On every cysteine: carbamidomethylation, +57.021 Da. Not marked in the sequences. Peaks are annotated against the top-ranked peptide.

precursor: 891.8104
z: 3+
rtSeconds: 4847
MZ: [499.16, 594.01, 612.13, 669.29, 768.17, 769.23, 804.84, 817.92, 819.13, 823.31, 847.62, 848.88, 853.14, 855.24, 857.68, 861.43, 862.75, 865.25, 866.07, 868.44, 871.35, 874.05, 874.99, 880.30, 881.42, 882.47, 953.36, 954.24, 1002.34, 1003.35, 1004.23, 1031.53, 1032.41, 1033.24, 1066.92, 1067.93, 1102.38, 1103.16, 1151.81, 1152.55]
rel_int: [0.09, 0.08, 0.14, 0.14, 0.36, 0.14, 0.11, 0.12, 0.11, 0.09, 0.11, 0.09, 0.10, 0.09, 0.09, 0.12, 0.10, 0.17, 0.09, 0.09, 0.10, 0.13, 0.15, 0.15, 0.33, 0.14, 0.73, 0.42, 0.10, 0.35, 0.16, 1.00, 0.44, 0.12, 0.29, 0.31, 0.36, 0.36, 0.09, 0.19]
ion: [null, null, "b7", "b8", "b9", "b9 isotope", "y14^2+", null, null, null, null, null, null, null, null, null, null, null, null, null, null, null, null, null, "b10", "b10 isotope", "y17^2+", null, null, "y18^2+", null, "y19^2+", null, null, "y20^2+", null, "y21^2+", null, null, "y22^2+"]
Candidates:
1. ISGLVAAGVIPSPFDYADIVTTTTHK - 0.90
PTMs: none; Elemental formula: C122H193N29O38; Theoretical neutral mass: 2672.4061 Da; Precursor error: +1.2 ppm; Explained intensity: 51%; Bonds covered: 8 of 25; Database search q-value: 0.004; Specificity: one end was not made by the enzyme; Order not fixed by the main ion series: I1-L4, P11-S12, P13-K26

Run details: The proteins underwent trypsin digestion. Ions fragmented via CID. MS2 resolution: low (0.5 m/z tolerance).